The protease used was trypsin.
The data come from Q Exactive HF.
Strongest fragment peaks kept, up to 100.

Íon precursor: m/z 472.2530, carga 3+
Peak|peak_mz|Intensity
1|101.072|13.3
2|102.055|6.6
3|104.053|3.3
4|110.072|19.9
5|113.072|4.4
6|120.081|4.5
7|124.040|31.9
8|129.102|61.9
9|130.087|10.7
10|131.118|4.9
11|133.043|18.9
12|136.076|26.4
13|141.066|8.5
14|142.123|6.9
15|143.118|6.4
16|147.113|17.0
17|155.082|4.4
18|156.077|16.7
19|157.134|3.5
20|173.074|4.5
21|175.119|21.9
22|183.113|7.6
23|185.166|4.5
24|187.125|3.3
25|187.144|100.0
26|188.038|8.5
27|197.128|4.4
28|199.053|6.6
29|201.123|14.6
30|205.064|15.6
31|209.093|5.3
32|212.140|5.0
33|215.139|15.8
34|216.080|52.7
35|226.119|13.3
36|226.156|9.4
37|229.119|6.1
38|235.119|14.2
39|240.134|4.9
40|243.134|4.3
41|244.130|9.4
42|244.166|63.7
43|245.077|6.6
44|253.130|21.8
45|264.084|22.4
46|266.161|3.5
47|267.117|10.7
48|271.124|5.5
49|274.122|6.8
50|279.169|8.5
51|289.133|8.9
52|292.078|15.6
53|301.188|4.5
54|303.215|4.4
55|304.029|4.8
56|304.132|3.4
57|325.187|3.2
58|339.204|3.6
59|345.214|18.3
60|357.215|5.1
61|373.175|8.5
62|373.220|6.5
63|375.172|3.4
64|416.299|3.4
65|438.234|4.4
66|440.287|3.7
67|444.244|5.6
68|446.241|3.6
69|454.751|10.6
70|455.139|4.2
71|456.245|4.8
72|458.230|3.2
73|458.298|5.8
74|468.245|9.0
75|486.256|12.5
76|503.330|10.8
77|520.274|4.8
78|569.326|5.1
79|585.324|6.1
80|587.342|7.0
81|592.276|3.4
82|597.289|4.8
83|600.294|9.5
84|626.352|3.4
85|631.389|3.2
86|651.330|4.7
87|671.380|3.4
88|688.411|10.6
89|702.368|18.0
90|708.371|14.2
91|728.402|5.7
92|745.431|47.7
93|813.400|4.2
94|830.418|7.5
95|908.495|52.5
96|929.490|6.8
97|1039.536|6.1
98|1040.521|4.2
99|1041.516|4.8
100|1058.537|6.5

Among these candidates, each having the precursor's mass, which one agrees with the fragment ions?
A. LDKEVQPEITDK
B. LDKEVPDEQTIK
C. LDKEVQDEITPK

C
Matched b and y ions stand at 10 for A, 9 for B and 13 for C.

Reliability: 0.99
Peaks accounted for:
147.11 → y1
244.17 → y2
345.21 → y3
458.30 → y4
587.34 → y5
702.37 → y6
929.49 → y8
1058.54 → y9
651.33 → y11^2
229.12 → b2
357.22 → b3
486.26 → b4
585.32 → b5
129.10 → y1-H2O
130.09 → y1-NH3
226.16 → y2-H2O
440.29 → y4-H2O
569.33 → y5-H2O
813.40 → y7-NH3
456.25 → y8-H2O^2
1040.52 → y9-H2O
1041.52 → y9-NH3
339.20 → b3-H2O
468.25 → b4-H2O
235.12 → b4-NH3^2
201.12 → a2
373.18 → int DKE
101.07 → imm(Q)
102.06 → imm(E)
Probably co-isolated: TIC(cam)MYGGQSIKR (3+, m/z 471.90): y1 175.12, b2 215.14, y2 303.22, b3 375.17, y3 416.30, y4 503.33, y5 631.39, y6 688.41, y7 745.43, y8 908.50, y9 1039.54